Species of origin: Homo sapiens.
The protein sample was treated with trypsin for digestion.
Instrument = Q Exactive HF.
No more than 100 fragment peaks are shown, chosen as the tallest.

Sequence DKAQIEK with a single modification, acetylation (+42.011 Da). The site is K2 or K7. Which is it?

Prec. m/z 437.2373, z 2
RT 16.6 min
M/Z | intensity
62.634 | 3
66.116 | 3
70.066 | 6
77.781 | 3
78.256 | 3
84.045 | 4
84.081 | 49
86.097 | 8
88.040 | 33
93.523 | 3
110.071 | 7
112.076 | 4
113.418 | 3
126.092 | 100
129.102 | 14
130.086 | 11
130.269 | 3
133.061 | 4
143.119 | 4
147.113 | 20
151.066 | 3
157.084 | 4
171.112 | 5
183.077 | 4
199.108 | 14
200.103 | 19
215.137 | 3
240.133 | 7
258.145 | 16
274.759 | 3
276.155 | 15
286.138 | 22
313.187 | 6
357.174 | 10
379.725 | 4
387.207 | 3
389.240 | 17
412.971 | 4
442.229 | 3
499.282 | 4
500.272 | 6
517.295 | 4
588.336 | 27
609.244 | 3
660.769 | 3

ion(s): y1 at 147.113, b2 at 286.138 and y5 at 588.336 | fits: K2 | does not fit: K7. Site assignment: K2 (DK[+42.0106]AQIEK).

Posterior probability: 99%
Peak identities: 126.092 immonium K(ac)-NH3, 84.081 immonium K-NH3, 88.040 a1, 588.336 y5, 286.138 b2, 147.113 y1, 200.103 int AQ, 389.240 y3, 258.145 a2, 276.155 y2, 129.102 y1-H2O, 130.086 y1-NH3, 357.174 b3, 86.097 immonium L/I, 500.272 y4-NH3, 313.187 int AQI, 517.295 y4, 379.725 y6²⁺, 143.119 immonium K(ac), 84.045 immonium E-H2O, 499.282 y4-H2O, 442.229 int AQIE